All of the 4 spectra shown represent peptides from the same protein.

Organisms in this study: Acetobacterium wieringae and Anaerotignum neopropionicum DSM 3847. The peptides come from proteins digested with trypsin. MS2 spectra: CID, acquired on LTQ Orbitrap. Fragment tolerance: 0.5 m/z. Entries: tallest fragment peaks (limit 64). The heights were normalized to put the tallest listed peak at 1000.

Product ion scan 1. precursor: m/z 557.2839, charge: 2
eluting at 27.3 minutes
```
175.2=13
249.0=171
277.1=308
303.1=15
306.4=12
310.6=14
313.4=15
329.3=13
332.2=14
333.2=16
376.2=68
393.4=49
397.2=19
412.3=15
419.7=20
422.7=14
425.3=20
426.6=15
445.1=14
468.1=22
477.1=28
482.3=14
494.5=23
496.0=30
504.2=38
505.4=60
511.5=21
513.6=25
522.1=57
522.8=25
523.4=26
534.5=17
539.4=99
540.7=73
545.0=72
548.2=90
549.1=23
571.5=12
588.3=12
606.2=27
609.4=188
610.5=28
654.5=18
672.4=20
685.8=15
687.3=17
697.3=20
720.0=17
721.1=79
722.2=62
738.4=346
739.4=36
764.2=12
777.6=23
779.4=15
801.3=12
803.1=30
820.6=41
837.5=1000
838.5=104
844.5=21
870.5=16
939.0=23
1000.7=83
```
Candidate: IYVESEFAR
Est. probability: 0.99
Labelled peaks: 249.0 [a2], 277.1 [b2], 393.4 [y3], 504.2 [y4-H2O], 548.2 [precursor-H2O++], 609.4 [y5], 610.5 [y5 isotope], 738.4 [y6], 739.4 [y6 isotope], 820.6 [y7-NH3], 837.5 [y7], 838.5 [y7 isotope], 1000.7 [y8]

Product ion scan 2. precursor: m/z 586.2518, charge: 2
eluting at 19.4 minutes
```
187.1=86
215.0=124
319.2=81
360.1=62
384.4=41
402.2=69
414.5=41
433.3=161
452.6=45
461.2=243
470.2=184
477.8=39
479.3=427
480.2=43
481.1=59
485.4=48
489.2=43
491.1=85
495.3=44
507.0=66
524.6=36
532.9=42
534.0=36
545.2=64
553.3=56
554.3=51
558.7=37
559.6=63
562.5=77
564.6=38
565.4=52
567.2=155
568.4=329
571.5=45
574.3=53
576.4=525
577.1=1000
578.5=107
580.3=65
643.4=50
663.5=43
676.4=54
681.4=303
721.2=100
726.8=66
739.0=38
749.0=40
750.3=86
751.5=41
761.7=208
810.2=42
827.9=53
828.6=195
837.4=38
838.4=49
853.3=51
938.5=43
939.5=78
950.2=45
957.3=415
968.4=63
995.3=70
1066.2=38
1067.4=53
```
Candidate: DVEM[Oxidation]TFNDGK
Est. probability: 0.99
Labelled peaks: 187.1 [a2 or y2-NH3], 215.0 [b2], 319.2 [y3], 433.3 [y4], 470.2 [y8-H2O++], 479.3 [y8++], 491.1 [b4], 574.3 [b5-H2O], 577.1 [precursor-H2O++], 580.3 [y5], 681.4 [y6], 721.2 [b6-H2O], 828.6 [y7], 853.3 [b7], 939.5 [y8-H2O], 950.2 [b8-H2O], 957.3 [y8], 968.4 [b8]

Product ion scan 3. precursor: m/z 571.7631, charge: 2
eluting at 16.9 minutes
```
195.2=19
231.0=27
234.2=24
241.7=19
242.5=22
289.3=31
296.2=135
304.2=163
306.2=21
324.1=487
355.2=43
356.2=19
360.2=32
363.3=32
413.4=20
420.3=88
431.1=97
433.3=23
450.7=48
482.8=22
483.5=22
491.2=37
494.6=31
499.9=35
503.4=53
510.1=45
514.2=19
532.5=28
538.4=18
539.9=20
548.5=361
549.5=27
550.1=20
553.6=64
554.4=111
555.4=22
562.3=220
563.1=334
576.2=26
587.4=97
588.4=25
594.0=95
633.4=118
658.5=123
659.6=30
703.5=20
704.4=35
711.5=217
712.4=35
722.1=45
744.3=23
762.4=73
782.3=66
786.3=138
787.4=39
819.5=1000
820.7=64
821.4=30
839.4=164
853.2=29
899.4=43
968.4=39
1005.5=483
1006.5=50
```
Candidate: HWGETVEER
Est. probability: 0.99
Labelled peaks: 296.2 [a2], 304.2 [y2], 324.1 [b2], 363.3 [b3-H2O], 420.3 [b7++], 433.3 [y3], 503.4 [y8++], 510.1 [b4], 563.1 [precursor-H2O++], 633.4 [y5], 744.3 [y6-H2O], 762.4 [y6], 819.5 [y7], 839.4 [b7], 968.4 [b8], 1005.5 [y8], 1006.5 [y8 isotope]

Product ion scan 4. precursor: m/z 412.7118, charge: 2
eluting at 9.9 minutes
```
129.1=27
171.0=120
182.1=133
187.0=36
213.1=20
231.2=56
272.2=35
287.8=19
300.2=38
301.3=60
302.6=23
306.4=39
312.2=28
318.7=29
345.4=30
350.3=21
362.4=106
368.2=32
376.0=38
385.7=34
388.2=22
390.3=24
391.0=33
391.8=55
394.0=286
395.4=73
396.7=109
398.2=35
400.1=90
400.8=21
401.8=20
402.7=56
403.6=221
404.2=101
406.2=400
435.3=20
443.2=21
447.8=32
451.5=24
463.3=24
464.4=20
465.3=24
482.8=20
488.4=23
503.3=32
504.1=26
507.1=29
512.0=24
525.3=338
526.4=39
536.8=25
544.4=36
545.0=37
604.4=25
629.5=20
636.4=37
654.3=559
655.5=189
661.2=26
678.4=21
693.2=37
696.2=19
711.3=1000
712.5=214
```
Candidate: IGEYSQK
Est. probability: 0.99
Labelled peaks: 129.1 [y1-H2O], 171.0 [b2], 272.2 [a3], 300.2 [b3], 362.4 [y3], 403.6 [precursor-H2O++], 435.3 [a4], 463.3 [b4], 525.3 [y4], 526.4 [y4 isotope], 636.4 [y5-H2O], 654.3 [y5], 655.5 [y5 isotope], 678.4 [b6], 711.3 [y6], 712.5 [y6 isotope]

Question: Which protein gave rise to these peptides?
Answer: Branched-chain-amino-acid aminotransferase (ilvK, A0A1F2PJQ0, Acetobacterium wieringae).

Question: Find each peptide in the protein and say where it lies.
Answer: IYVESEFAR (176-184), HWGETVEER (268-276), DVEMTFNDGK (314-323), IGEYSQK (324-330).

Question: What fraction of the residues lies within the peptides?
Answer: The coverage comes to 35 of 353 residues, or 10%.